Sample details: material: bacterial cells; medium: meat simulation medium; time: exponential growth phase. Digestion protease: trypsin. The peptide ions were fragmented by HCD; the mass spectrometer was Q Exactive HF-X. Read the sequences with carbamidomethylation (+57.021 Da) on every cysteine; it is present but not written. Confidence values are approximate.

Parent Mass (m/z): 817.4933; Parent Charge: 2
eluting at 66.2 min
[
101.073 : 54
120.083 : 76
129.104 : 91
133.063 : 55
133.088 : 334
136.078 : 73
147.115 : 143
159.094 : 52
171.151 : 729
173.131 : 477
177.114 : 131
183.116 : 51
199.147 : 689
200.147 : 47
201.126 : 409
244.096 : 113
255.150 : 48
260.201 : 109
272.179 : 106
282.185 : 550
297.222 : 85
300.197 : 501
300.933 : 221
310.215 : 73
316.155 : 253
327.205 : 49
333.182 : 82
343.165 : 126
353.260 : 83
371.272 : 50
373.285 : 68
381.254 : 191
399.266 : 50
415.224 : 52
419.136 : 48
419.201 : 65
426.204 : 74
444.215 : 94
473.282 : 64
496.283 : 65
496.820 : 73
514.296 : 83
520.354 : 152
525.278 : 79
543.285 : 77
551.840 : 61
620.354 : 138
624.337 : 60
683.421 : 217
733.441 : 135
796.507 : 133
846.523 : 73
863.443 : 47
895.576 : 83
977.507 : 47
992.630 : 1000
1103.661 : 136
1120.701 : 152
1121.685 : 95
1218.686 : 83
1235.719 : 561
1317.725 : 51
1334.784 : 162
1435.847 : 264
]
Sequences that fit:
1. VVTVDQPVIYFLLK: high
Molecular formula: C80H128N16O20
Explained intensity: 80%
Backbone bonds with an ion: 12 of 13
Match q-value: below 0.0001
Source protein: Uncharacterized protein (CKN69_09365, A0A7Z8CXN1)
Location: 34-47
Taxon: Carnobacterium divergens
Order not fixed by the main ion series: none
Ion assignments:
- 992.630: y8
- 171.151: a2
- 199.147: b2
- 1235.719: y10
- 282.185: b3-H2O
- 300.197: b3
- 173.131: internal-VT-CO
- 201.126: internal-VT
- 1435.847: y12
- 316.155: internal-TVD
- 683.421: y5
- 381.254: b4-H2O
- 1334.784: y11
- 520.354: y4
- 1120.701: y9
- 147.115: y1
- 620.354: internal-PVIYF
- 1103.661: y9-NH3
- 733.441: internal-PVIYFL
- 796.507: y6
- 343.165: internal-VDQ
- 244.096: internal-DQ
- 260.201: y2
- 444.215: internal-TVDQ
- 129.104: y1-H2O
- 514.296: b5
- 1218.686: y10-NH3
- 895.576: y7
- 120.083: imm. F
- 496.820: y8^2
- 136.078: imm. Y
- 310.215: internal-PVI
- 373.285: y3
- 496.283: b5-H2O
- 473.282: internal-PVIY
- 101.073: imm. Q
- 415.224: internal-VTVD
- 183.116: internal-VT-H2O
- 371.272: a4
- 399.266: b4